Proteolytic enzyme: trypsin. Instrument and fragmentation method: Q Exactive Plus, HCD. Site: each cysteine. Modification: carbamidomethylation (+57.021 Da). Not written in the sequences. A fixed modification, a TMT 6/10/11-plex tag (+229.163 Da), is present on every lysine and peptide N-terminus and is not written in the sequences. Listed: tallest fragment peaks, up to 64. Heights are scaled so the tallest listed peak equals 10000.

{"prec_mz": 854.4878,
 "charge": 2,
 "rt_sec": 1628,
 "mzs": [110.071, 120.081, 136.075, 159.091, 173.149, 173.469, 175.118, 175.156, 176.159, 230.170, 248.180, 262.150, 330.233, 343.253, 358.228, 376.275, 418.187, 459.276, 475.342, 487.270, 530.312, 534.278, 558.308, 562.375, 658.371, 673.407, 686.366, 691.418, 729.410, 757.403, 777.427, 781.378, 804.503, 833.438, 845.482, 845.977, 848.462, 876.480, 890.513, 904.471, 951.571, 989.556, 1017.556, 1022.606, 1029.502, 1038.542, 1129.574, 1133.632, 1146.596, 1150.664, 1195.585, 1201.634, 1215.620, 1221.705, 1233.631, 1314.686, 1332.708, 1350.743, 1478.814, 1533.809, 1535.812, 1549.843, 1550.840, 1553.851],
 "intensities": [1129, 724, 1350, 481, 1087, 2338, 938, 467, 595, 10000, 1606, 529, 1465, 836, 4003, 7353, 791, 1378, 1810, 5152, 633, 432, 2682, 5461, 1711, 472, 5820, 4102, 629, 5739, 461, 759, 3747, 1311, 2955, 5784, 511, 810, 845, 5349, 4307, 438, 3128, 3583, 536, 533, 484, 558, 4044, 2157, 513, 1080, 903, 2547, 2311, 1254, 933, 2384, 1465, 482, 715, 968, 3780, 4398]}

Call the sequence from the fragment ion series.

The neutral mass is 1706.961 Da for the 2+ precursor at m/z 854.4878.

In the y series, reading runs from the C-terminus and begins at water plus a proton (19.018):
y1 376.275: +357.257 = K(+229.16)
y2 475.342: +99.067 = V
y3 562.375: +87.033 = S
y4 691.418: +129.043 = E
y5 804.503: +113.085 = L/I
y6 951.571: +147.068 = F
y7 1022.606: +71.035 = A
y8 1150.664: +128.058 = Q
y9 1221.705: +71.041 = A
y10 1350.743: +129.038 = E
Taking the last y ion from MH+ leaves 357.23 = Q with the terminal +229.16

Reading from the N-terminal end, the b series starts at a proton (1.007):
b1 358.228: +357.221 = Q with the terminal +229.16
b2 487.270: +129.042 = E
b3 558.308: +71.038 = A
b4 686.366: +128.058 = Q
b5 757.403: +71.037 = A
b6 904.471: +147.068 = F
b7 1017.556: +113.085 = L/I
b8 1146.596: +129.040 = E
b9 1233.631: +87.035 = S
b10 1332.708: +99.077 = V
From the last b ion up to MH+ less water: 357.25 = K(+229.16)

The peptide comes out as QEAQAFLESVK, calculated mass 1706.961 Da. The mass differences alone cannot distinguish L from I.

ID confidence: 0.99
Peak identities: 120.081 = immonium F | 230.170 = whole tag | 330.233 = a1 | 358.228 = b1 | 376.275 = y1 | 459.276 = a2 | 475.342 = y2 | 487.270 = b2 | 530.312 = a3 | 558.308 = b3 | 562.375 = y3 | 658.371 = a4 | 673.407 = y4-H2O | 686.366 = b4 | 691.418 = y4 | 729.410 = a5 | 757.403 = b5 | 804.503 = y5 | 845.482 = parent-H2O++ | 845.977 = parent-NH3++ | 876.480 = a6 | 904.471 = b6 | 951.571 = y6 | 989.556 = a7 | 1017.556 = b7 | 1022.606 = y7 | 1129.574 = b8-NH3 | 1133.632 = y8-NH3 | 1146.596 = b8 | 1150.664 = y8 | 1215.620 = b9-H2O | 1221.705 = y9 | 1233.631 = b9 | 1314.686 = b10-H2O | 1332.708 = b10 | 1350.743 = y10